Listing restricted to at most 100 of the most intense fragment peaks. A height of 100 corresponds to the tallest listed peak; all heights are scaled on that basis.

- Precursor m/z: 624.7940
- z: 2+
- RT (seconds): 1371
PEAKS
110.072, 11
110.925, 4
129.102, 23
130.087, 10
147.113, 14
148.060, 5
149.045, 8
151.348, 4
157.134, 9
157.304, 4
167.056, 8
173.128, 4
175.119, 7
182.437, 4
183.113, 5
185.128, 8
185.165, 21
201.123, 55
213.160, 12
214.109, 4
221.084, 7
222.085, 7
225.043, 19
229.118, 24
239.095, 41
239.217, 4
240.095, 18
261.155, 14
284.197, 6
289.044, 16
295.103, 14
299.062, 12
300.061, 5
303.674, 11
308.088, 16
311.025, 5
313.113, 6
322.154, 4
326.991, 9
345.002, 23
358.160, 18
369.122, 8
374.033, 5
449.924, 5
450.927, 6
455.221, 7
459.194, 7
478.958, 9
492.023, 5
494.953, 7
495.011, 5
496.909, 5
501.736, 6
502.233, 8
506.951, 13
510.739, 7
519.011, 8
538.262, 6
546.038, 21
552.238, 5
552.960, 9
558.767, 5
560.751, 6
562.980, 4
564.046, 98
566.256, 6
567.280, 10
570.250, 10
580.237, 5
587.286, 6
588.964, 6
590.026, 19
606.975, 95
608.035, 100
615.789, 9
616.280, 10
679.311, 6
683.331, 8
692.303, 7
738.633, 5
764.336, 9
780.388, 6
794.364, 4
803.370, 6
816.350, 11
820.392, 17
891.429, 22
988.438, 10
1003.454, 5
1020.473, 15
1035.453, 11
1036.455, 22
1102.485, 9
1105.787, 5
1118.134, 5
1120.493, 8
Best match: DLEAHIDTANK plus a sodium ion in place of a proton (+21.982 Da), site not determined (90%)
Species: Mus musculus | Precursor neutral mass: 1247.573 Da
Matched peaks:
201.123 → a2
229.118 → b2
129.102 → y1-H2O
891.429 → y8
358.160 → b3
820.392 → y7
1020.473 → y9
147.113 → y1
261.155 → y2
110.072 → H immonium
816.350 → b7
567.280 → y10++
616.280 → p-NH3++
988.438 → b9
130.087 → y1-NH3
570.250 → y5
1102.485 → b10
615.789 → p-H2O++
683.331 → y6
510.739 → y9++
459.194 → int. AHID[+21.9819]
566.256 → b5
803.370 → y7-NH3
538.262 → a5
501.736 → y9-H2O++
1003.454 → y9-NH3
552.238 → y5-H2O
558.767 → y10-NH3++

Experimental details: The sample comes from Mus musculus. N2a lysate (1% NP-40) immunoprecipitated with anti-PLA2G6 or IgG on protein G beads; in-gel trypsin digestion; EASY nLC-1200 with 60 min gradient; Q Exactive HF-X, DDA top-20 HCD; Proteome Discoverer search. Experimental condition: strain: N2a; material: cell lysate; treatment: PLA2G6 antibody pull-down; medium: DMEM with 10% fetal bovine serum; extract: co-immunoprecipitation, in-gel trypsin digest. Digestion of the proteins employed trypsin. Tandem mass spectra were obtained by HCD.